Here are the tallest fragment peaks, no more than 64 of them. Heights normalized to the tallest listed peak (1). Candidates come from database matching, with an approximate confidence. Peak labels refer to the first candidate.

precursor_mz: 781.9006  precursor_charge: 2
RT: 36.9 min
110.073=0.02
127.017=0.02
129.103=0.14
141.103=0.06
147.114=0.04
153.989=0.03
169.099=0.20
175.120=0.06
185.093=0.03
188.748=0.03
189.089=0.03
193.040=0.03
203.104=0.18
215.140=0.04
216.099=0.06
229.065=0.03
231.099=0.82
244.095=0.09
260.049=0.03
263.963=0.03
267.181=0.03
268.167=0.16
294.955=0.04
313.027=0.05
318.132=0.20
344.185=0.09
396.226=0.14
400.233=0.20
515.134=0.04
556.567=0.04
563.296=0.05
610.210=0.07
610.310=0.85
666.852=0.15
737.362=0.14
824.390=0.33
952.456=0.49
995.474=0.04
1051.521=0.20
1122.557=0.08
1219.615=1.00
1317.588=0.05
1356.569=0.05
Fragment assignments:
- y1 +R, 175.12
- y3 +PQ, 400.23
- y4 +Y, 563.30
- y6 +SS, 737.36
- y7 +S, 824.39
- y8 +Q, 952.46
- y9 +V, 1051.52
- y10 +A, 1122.56
- y11 +P, 1219.62
- y11++, 610.31
- y12++ +I, 666.85
- b2 +TE, 231.10
- b3 +I, 344.19
- a2, 203.10
- int PA-CO, 141.10
- int PA, 169.10
- int QS, 216.10
- int PAV, 268.17
- int PAVQ, 396.23
Rank 1: TEIPAVQSSSYPQR (confidence 99%)
Modifications: none | Calculated mass: 1561.7736 Da | Error: +8.3 ppm | Intensity explained: 82% | Backbone bonds with an ion: 10 of 13 | Observed mass: 1561.787 Da

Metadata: Organism of origin: Homo sapiens. Cleaved with trypsin. Which fragmentation method? HCD.